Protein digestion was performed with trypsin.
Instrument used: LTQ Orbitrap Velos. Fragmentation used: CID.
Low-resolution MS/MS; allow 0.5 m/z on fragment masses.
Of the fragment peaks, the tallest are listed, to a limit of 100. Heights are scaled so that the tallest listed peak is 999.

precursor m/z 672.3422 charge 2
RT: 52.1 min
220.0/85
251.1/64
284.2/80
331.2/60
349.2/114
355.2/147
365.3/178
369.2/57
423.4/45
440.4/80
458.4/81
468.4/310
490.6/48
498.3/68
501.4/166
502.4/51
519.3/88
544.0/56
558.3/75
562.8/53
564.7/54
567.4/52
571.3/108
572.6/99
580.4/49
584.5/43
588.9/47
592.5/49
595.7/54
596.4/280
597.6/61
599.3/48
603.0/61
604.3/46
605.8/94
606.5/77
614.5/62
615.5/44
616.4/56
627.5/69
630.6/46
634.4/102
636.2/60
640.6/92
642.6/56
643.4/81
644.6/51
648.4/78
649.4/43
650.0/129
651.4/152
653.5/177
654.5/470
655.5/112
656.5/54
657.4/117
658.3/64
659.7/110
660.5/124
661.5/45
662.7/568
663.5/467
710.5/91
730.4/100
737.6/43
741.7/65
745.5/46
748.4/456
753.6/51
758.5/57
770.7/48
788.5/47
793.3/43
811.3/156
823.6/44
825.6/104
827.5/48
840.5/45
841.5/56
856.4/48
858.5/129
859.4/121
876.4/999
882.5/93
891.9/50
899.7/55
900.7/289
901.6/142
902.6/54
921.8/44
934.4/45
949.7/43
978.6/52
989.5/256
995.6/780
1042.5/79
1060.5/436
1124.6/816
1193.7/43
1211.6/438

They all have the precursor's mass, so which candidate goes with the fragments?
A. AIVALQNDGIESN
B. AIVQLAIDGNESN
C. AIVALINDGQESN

A

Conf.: high, 99%
Assigned peaks: y2 220.0; y3 349.2; y5 519.3; y6 634.4; y7 748.4; y8 876.4; y9 989.5; y10 1060.5; b3 284.2; b4 355.2; b5 468.4; b6 596.4; b7 710.5; b8 825.6; b9 882.5; b10 995.6; b11 1124.6; b12 1211.6; y3-18 331.2; y7-18 730.4; y10-18 1042.5; b10-17 978.6; b12-18 1193.7; a5 440.4; b6 iso1 597.6